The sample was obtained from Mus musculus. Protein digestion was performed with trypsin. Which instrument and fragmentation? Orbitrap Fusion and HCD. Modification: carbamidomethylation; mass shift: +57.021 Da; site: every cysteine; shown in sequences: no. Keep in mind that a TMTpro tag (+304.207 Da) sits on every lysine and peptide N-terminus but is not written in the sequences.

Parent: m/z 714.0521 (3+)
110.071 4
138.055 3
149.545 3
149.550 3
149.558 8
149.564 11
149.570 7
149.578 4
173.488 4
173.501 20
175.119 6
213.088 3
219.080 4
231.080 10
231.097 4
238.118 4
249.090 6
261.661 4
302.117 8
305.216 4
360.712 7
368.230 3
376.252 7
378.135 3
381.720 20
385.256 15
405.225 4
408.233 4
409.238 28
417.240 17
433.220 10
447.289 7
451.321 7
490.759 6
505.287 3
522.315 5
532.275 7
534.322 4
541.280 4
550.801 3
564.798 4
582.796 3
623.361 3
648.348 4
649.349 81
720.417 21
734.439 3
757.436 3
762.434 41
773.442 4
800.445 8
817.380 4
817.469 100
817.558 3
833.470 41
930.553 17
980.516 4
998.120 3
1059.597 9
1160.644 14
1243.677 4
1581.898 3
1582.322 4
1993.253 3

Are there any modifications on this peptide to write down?
Yes, the peptide bears oxidation on M7.

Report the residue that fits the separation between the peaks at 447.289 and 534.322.
The observed gap, 87.033, agrees with the residue mass of serine (S), 87.032.

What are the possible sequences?
1. AASDIAM[+15.9949]TELPPTHPIR [high, 99%]

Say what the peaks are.
  110.071 imm H
  175.119 y1
  213.088 internal TE-H2O
  219.080 internal AM[+15.9949]
  231.080 internal M[+15.9949]T-H2O
  231.097 internal TE
  249.090 internal M[+15.9949]T
  261.661 y4(2+)
  305.216 tag ion
  360.712 y6(2+)
  368.230 y3-NH3
  376.252 b1
  378.135 internal M[+15.9949]TE
  385.256 y3
  409.238 y7(2+)
  433.220 internal PPTH
  447.289 b2
  505.287 y4-NH3
  522.315 y4
  534.322 b3
  623.361 y5
  649.349 b4
  720.417 y6
  734.439 a5
  762.434 b5
  800.445 y7-NH3
  817.469 y7
  833.470 b6
  930.553 y8
  1059.597 y9
  1160.644 y10
  1243.677 y11-CH4SO

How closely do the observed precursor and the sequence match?
The calculated m/z is 714.0512, so the error is +1.2 ppm.